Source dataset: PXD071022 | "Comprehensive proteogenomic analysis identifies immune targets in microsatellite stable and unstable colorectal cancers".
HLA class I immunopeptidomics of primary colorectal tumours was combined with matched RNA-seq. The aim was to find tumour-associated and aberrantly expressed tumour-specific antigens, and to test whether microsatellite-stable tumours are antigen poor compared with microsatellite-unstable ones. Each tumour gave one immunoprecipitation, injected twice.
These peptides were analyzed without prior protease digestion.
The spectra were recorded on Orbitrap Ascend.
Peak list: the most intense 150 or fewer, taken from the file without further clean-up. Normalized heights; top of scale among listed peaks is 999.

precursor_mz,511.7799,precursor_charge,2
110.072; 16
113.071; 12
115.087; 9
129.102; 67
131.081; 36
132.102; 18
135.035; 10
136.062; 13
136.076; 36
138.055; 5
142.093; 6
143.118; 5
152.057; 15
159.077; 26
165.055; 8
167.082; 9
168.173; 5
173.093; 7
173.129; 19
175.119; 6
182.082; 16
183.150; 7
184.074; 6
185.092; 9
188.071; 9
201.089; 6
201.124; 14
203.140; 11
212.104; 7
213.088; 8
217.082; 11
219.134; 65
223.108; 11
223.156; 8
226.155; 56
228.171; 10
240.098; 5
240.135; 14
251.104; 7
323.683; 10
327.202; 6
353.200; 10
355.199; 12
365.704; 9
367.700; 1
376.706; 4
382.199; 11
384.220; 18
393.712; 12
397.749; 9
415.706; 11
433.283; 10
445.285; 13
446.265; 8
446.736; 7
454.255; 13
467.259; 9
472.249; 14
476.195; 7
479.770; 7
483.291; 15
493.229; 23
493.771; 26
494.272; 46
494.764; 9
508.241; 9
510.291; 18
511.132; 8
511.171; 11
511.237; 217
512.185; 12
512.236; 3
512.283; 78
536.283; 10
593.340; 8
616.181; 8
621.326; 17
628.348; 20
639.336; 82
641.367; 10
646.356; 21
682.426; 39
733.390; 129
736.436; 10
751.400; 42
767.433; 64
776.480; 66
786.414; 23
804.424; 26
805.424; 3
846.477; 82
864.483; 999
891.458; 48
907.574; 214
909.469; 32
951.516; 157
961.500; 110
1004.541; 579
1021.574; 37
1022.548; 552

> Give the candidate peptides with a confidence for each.
ASPKEKYSL
Reliability: near certain

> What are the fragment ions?
132.10 y1, 219.13 y2, 382.20 y3, 639.34 y5, 767.43 y6, 864.48 y7, 951.52 y8, 159.08 b2, 384.22 b4, 641.37 b6, 804.42 b7, 891.46 b8, 201.12 y2-H2O, 621.33 y5-H2O, 846.48 y7-H2O, 467.26 y8-H2O++, 786.41 b7-H2O, 393.71 b7-H2O++, 131.08 a2, 1022.55 precursor, 167.08 int SP-H2O, 185.09 int SP, 223.11 int YS-CO, 226.16 int PK, 251.10 int YS, 355.20 int PKE, 483.29 int PKEK, 508.24 int EKYS, 646.36 int PKEKY, 733.39 int PKEKYS, 136.08 Y immonium, 805.42 b7 13C